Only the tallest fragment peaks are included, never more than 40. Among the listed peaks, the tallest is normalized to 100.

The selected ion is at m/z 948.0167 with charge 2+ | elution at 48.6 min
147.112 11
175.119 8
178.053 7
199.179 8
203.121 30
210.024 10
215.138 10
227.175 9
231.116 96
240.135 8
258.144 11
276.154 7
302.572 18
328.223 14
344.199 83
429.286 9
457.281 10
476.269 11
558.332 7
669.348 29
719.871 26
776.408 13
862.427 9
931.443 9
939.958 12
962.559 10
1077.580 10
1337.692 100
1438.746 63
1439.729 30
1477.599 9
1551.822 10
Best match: MVIITPYDKSSLASIEK
Match confidence: 99%
Mass error: +3.5 ppm
Intensity explained: 83%
Backbone bonds with an ion: 9 of 16
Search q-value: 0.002
From protein: Ribosome-recycling factor (frr, Q0RDQ6)
Neutral mass: 1894.019 Da
Residues whose order the peaks leave open: M1-V2, P6-Y7, K9-A13, S14-I15
Fragment assignments:
147.112 11 y1
175.119 8 unassigned
178.053 7 unassigned
199.179 8 II-CO internal
203.121 30 a2
210.024 10 unassigned
215.138 10 IT internal
227.175 9 II internal
231.116 96 b2
240.135 8 unassigned
258.144 11 y2-H2O
276.154 7 y2
302.572 18 unassigned
328.223 14 IIT internal
344.199 83 b3
429.286 9 a4
457.281 10 b4
476.269 11 y4
558.332 7 b5
669.348 29 y12(2+)
719.871 26 y13(2+)
776.408 13 y14(2+)
862.427 9 unassigned
931.443 9 unassigned
939.958 12 unassigned
962.559 10 y9
1077.580 10 y10
1337.692 100 y12
1438.746 63 y13
1439.729 30 unassigned
1477.599 9 unassigned
1551.822 10 y14

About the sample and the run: Species: Frankia alni. Conditions of this sample: strain: ACN14a. The protease here was trypsin. MS/MS acquired on Q Exactive HF.